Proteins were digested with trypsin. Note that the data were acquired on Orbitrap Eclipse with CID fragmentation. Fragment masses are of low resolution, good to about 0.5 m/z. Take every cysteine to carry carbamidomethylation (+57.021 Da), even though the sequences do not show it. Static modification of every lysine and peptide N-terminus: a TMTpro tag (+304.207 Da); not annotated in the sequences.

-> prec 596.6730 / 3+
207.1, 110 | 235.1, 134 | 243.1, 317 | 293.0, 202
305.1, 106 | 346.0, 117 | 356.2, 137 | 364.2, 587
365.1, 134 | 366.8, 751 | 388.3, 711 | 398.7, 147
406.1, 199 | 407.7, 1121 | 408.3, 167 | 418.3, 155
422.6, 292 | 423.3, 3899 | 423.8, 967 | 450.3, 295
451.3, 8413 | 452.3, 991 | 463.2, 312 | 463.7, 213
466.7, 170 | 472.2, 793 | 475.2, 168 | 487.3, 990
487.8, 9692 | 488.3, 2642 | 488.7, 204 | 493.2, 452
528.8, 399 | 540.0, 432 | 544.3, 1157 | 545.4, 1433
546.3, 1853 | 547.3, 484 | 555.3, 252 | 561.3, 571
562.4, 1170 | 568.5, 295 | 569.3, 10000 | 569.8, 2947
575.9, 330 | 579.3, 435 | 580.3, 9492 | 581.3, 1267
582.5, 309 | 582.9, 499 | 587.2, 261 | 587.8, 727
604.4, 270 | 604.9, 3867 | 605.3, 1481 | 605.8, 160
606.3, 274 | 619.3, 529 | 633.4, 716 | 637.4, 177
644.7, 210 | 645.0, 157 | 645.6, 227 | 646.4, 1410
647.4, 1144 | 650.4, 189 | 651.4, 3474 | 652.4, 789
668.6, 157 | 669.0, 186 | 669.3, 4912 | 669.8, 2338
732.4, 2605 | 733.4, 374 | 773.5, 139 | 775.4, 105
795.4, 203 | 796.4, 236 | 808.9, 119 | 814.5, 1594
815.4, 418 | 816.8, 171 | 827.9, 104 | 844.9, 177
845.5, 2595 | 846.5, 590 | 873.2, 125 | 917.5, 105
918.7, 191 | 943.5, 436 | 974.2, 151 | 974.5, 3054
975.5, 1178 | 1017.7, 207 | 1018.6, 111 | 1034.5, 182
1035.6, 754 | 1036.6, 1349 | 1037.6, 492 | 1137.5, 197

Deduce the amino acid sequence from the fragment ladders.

Charge 3+ and m/z 596.6730 put the neutral mass of the precursor at 1786.997 Da.

Reading from the C-terminal end, the y series starts at water plus a proton (19.018):
y1 451.3: +432.3 = K(+304.21)
y2 580.3: +129.0 = E
y3 651.4: +71.1 = A
y4 814.5: +163.1 = Y
y5 943.5: +129.0 = E
Last y ion to whole peptide (MH+): 844.5 = unidentified residues

Here is the b series, read from the N-terminus and starting from a proton (1.007):
b 619.3: +618.3 = possibly Q + W, after taking off the terminal +304.21
b 732.4: +113.1 = L/I
b 845.5: +113.1 = L/I
b 974.5: +129.0 = E

Reading, N- to C-terminus: [gap 618.3]LLEYAEK (unresolved stretches are given as masses). Leu and Ile weigh the same, so both are written L.

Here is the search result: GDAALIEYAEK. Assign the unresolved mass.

[TMTpro]-GDAA weighs 618.330, for the gap of 618.3.
Calculated mass 1786.996 Da; observed 1786.997 Da.

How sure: 0.99
Marked peaks: b5(2+) at 366.8 | y4(2+) at 407.7 | b6(2+) at 423.3 | y1 at 451.3 | y1 isotope at 452.3 | y5(2+) at 472.2 | b7(2+) at 487.8 | y6(2+) at 528.8 | y2-H2O at 562.4 | b8(2+) at 569.3 | y2 at 580.3 | y2 isotope at 581.3 | b9(2+) at 604.9 | b4 at 619.3 | y3-H2O at 633.4 | y3 at 651.4 | y3 isotope at 652.4 | b10(2+) at 669.3 | b5 at 732.4 | b5 isotope at 733.4 | y4-H2O at 796.4 | y4 at 814.5 | y4 isotope at 815.4 | b6 at 845.5 | b6 isotope at 846.5 | y5 at 943.5 | b7 at 974.5 | b7 isotope at 975.5